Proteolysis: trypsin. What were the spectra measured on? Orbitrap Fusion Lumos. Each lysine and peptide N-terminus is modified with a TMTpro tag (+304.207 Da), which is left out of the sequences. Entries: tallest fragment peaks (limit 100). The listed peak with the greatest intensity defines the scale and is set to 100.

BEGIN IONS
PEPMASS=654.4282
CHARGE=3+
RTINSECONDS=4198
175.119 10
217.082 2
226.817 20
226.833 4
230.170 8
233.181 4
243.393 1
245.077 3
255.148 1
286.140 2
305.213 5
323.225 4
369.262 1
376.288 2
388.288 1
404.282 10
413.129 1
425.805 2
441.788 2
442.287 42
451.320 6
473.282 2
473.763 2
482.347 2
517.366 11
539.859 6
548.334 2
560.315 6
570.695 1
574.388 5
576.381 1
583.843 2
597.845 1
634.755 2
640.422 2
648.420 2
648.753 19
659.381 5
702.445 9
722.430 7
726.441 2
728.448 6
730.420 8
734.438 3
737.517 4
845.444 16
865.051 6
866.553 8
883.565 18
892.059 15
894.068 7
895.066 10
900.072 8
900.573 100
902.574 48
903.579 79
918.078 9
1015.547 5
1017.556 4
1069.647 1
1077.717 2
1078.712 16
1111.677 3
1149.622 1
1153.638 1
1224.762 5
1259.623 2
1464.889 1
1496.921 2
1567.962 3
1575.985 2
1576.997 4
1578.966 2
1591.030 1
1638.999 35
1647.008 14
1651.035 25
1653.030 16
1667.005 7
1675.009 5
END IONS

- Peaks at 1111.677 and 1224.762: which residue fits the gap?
  For a gap of 113.085, the match is leucine or isoleucine (L/I), with residue mass 113.084.

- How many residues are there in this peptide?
  A total of 8 residues.

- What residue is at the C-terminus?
  Arginine, R.

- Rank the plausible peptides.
  KLLDYLKR
P(correct): 95%

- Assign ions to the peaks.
  175.119: y1 | 883.565: y4 | 442.287: y4++ | 1111.677: y6 | 1224.762: y7 | 737.517: b1 | 369.262: b1++ | 425.805: b2++ | 482.347: b3++ | 1078.712: b4 | 539.859: b4++ | 648.420: prec-H2O+++ | 648.753: prec-NH3+++ | 305.213: whole tag